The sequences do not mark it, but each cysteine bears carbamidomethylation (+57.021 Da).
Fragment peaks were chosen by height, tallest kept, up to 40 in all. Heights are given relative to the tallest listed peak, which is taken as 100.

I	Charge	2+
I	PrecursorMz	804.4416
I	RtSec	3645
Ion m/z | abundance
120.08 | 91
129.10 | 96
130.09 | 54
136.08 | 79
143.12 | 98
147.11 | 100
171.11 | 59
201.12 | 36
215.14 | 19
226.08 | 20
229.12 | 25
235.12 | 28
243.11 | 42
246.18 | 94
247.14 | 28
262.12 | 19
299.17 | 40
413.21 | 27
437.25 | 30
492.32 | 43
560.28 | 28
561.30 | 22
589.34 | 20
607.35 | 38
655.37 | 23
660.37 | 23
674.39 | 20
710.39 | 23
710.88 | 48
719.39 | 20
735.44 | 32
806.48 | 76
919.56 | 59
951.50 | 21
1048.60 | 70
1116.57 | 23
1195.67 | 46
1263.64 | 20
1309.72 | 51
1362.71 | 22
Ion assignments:
147.11 → y1
143.12 → a2
129.10 → y1-H2O
246.18 → y2
120.08 → immonium F
806.48 → y7
1048.60 → y9
171.11 → b2
919.56 → y8
130.09 → y1-NH3
1309.72 → y11
710.88 → y12-NH3++
1195.67 → y10
492.32 → y4
243.11 → internal QN
299.17 → b3
607.35 → y5
735.44 → y6
247.14 → internal FV
560.28 → b5
413.21 → b4
710.39 → y12-H2O++
655.37 → y11++
1116.57 → b10
1362.71 → b12
589.34 → y5-H2O
719.39 → y12++
1263.64 → b11
262.12 → internal NF
Peptide candidates:
#1 GLQNFEIAKDFVVK, probability 0.99
PTMs: none
Elemental formula: C75H118N18O21
Calculated mass: 1606.8719 Da
Error: -2.0 ppm
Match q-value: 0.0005
Source protein: Collagen alpha-1(VI) chain (COL6A1, P12109)
Organism: Homo sapiens
Precursor neutral mass: 1606.869 Da
Peptide ends: one end was not made by the enzyme
Order not fixed by the main ion series: G1-L2

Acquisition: The sample was prepared from Homo sapiens. Sample conditions: material: healthy skin; clinical group: healthy volunteer. Proteins were subjected to digestion with trypsin. Instrument and fragmentation method: Q Exactive, HCD.